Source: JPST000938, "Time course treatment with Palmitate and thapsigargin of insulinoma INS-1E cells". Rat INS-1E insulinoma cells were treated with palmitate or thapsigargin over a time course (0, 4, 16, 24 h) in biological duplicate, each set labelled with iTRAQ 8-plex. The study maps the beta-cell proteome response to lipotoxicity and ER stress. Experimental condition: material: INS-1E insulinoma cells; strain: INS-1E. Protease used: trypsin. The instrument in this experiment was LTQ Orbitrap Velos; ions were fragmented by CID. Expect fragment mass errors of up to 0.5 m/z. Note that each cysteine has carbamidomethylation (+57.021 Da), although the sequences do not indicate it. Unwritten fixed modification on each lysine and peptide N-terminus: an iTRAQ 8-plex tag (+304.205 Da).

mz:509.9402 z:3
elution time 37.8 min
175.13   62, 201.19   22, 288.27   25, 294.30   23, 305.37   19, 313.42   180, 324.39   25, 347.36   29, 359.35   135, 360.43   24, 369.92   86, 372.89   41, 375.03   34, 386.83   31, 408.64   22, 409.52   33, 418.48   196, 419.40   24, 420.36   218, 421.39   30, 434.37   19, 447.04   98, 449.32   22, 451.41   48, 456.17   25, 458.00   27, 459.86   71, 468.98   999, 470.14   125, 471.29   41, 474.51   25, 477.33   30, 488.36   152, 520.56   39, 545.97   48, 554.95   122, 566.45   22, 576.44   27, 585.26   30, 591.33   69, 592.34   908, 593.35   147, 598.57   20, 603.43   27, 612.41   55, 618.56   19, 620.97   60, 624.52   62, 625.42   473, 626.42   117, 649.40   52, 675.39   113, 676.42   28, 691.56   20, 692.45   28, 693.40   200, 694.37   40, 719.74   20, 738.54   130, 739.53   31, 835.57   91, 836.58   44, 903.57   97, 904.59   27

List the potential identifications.
DGDTPLHEALR
Match confidence: 99%

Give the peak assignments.
175.13 [y1], 288.27 [y2], 359.35 [y3], 488.36 [y4], 625.42 [y5], 313.42 [y5 2+], 738.54 [y6], 369.92 [y6 2+], 835.57 [y7], 418.48 [y7 2+], 468.98 [y8 2+], 554.95 [y10 2+], 420.36 [b1], 477.33 [b2], 592.34 [b3], 693.40 [b4], 903.57 [b6], 620.97 [b9 2+], 675.39 [b4-H2O], 449.32 [a2], 360.43 [y3 M+1], 421.39 [b1 M+1], 593.35 [b3 M+1], 626.42 [y5 M+1], 676.42 [b4-H2O M+1], 694.37 [b4 M+1], 739.53 [y6 M+1], 836.58 [y7 M+1], 904.59 [b6 M+1]